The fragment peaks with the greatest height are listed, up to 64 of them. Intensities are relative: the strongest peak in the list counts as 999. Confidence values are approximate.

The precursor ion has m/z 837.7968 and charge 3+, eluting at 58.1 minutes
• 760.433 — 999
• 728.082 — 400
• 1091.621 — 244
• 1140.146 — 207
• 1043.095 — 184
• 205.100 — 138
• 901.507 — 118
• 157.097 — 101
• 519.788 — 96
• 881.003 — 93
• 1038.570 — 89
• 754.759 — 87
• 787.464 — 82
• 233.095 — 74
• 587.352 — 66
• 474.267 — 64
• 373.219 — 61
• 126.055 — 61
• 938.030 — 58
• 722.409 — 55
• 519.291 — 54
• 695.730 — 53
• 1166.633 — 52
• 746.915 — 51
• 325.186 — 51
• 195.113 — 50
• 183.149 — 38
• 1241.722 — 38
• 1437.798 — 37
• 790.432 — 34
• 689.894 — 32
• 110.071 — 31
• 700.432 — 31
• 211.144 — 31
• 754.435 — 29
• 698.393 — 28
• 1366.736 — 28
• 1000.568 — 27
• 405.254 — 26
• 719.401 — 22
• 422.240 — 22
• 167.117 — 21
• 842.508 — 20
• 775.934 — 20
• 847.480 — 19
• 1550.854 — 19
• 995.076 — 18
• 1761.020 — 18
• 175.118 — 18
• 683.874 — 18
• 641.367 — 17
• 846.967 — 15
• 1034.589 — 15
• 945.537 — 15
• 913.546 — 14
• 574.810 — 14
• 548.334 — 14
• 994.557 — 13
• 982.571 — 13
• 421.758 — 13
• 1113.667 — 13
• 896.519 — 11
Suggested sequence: TMPPPINPILASLQHNSILTPTR (almost certain, 99%)
PTMs: none | Share of listed intensity explained: 82%
Fragment matches:
110.07	immonium H
167.12	int. PP-CO
175.12	y1
183.15	int. PI-CO
195.11	int. PP
205.10	a2
211.14	int. PI
233.10	b2
325.19	int. PIN
373.22	y3
422.24	int. PPIN
474.27	y4
519.29	int. PPPIN
519.79	y9²⁺
574.81	y10-H2O²⁺
587.35	y5
683.87	y12²⁺
700.43	y6
719.40	y13²⁺
728.08	y20³⁺
760.43	y21³⁺
775.93	y14²⁺
787.46	y7
881.00	y16²⁺
901.51	y8
938.03	y17²⁺
994.56	y18²⁺
1034.59	y19-NH3²⁺
1038.57	y9
1043.10	y19²⁺
1091.62	y20²⁺
1140.15	y21²⁺
1166.63	y10
1366.74	y12
1437.80	y13
1550.85	y14
1761.02	y16

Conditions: The origin of the sample is Homo sapiens. Tandem mass spectra were obtained by HCD.